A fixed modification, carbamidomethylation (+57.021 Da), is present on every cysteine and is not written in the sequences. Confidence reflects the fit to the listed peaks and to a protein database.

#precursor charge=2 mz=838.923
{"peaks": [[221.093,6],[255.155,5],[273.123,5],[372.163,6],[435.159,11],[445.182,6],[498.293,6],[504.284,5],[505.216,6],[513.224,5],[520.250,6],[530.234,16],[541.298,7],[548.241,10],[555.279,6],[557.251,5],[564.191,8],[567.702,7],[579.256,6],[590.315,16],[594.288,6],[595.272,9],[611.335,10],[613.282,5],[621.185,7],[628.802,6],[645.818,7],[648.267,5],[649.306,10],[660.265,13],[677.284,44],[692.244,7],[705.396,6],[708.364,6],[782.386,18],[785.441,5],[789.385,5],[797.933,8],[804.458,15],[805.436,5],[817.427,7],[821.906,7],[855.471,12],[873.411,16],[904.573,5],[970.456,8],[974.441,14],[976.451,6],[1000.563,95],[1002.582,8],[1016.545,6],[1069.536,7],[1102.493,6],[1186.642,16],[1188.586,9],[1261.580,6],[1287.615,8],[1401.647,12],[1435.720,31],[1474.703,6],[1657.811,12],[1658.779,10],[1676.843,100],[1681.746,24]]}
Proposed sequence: LEM(ox)TGEPVTISNIEK - high, 99%
Modified residues: oxidation on M3
Calculated mass: 1675.8339 Da
Matched intensity: 52%
Bond coverage: 7 of 14
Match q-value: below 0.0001
Order not fixed by the main ion series: E2-T4, P7-V8, S11-K15
Marked peaks:
* 1676.84 = p
* 1000.56 = y9
* 677.28 = b6
* 782.39 = y14^2+
* 1186.64 = y11
* 530.23 = b5-H2O
* 590.32 = y5
* 873.41 = b8
* 804.46 = y7
* 974.44 = b9
* 435.16 = EM(ox)TG internal
* 548.24 = b5
* 1069.54 = b10-H2O
* 498.29 = PVTIS internal
* 520.25 = a5
* 372.16 = b3-H2O
* 613.28 = b6-CH4SO

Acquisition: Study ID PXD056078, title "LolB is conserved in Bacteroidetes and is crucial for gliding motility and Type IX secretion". Origin (species): Flavobacterium johnsoniae. The proteins were cleaved with trypsin. Data acquired on timsTOF Pro.